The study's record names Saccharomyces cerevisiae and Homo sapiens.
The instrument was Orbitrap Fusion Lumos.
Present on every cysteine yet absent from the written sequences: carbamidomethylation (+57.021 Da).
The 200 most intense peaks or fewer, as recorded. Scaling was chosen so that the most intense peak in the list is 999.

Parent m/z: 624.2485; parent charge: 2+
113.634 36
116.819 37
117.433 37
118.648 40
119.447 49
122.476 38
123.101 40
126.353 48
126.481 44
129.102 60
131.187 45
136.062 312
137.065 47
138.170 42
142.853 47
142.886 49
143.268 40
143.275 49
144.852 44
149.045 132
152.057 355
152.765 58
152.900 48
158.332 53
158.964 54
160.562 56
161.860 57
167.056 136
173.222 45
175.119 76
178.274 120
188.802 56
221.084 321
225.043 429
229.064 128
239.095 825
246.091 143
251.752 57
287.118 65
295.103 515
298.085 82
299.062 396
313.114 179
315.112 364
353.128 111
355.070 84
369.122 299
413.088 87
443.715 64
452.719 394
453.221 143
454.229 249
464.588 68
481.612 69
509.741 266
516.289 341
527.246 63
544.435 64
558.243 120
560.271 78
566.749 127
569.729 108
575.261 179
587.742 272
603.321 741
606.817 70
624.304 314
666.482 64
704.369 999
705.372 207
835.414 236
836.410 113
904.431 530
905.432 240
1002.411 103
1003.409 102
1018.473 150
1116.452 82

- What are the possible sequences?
  - MNS[Phospho]MTSGANVR | near certain

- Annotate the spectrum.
  175.119: y1
229.064: b2-NH3
246.091: b2
315.112: b3-H3PO4
413.088: b3
452.719: y9-H3PO4 2+
453.221: y9-H3PO4 2+ iso1
509.741: y10-H3PO4 2+
516.289: y5
575.261: prec-H3PO4 2+
603.321: y6
704.369: y7
705.372: y7 iso1
835.414: y8
836.410: y8 iso1
904.431: y9-H3PO4
905.432: y9-H3PO4 iso1
1002.411: y9
1003.409: y9 iso1
1018.473: y10-H3PO4
1116.452: y10

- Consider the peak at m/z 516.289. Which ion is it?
  For m/z 516.289, the assignment is y5: the last 5 residues (GANVR), charge 1+.